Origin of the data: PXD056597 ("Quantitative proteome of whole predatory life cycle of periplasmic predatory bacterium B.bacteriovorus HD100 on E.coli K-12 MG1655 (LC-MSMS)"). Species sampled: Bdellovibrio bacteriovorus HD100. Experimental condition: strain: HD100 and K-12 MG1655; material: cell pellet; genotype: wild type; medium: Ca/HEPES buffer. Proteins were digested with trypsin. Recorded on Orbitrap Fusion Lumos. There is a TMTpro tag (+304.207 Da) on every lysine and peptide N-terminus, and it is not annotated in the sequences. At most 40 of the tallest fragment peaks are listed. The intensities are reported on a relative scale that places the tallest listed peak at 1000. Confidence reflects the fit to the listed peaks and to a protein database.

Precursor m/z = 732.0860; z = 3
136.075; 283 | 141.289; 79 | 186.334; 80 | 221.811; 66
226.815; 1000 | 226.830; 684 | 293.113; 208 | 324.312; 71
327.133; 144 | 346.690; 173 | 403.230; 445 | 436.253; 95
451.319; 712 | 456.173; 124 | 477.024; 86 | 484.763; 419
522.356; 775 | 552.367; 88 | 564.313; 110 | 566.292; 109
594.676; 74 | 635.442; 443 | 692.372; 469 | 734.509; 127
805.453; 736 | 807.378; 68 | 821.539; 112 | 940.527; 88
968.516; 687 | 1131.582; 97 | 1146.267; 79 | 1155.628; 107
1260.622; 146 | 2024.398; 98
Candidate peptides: {"MQQLYYELSVLAK": "very high, 99%"}
Chemical formula: C89[13C]14H166N18[15N]4O27S; Mass error: -0.1 ppm; Bonds covered: 12 of 12; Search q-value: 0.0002; Protein match: HTH lysR-type domain-containing protein (Bd0421, Q6MQN9); Residues: 1-13; Observed mass: 2193.236 Da
Peak identities: 451.319 [y_1]; 522.356 [y_2]; 635.442 [y_3]; 734.509 [y_4]; 821.539 [y_5]; 436.253 [b_1]; 564.313 [b_2]; 692.372 [b_3]; 805.453 [b_4]; 968.516 [b_5]; 1131.582 [b_6]; 1260.622 [b_7]; 940.527 [a_5]; 293.113 [int. YE]; 327.133 [int. YY]; 456.173 [int. YYE]; 136.075 [imm Y]